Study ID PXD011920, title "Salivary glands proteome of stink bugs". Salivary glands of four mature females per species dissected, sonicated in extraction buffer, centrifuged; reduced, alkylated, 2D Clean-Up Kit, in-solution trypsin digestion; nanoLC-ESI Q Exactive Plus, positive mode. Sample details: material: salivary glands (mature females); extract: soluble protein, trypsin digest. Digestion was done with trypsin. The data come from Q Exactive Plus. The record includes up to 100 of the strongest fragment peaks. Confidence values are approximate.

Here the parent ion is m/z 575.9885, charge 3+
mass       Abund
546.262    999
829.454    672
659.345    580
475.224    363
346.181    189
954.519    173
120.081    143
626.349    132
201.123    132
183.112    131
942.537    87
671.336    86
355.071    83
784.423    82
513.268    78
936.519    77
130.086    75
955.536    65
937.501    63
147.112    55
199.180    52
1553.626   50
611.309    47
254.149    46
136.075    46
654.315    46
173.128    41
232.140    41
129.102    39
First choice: LSAPSTNLLGLLAENGR - 0.99
Theoretical neutral mass: 1724.9421 Da
Backbone bonds with an ion: 10 of 16
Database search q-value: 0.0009
Neutral mass: 1724.944 Da
What each peak is: 546.262 y5 | 829.454 y8 | 659.345 y6 | 475.224 y4 | 346.181 y3 | 954.519 b10 | 626.349 internal PSTNLL | 201.123 b2 | 183.112 b2-H2O | 942.537 y9 | 671.336 b7 | 784.423 b8 | 513.268 internal PSTNL | 936.519 b10-H2O | 937.501 b10-NH3 | 254.149 b3-H2O | 654.315 b7-NH3 | 173.128 a2 | 232.140 y2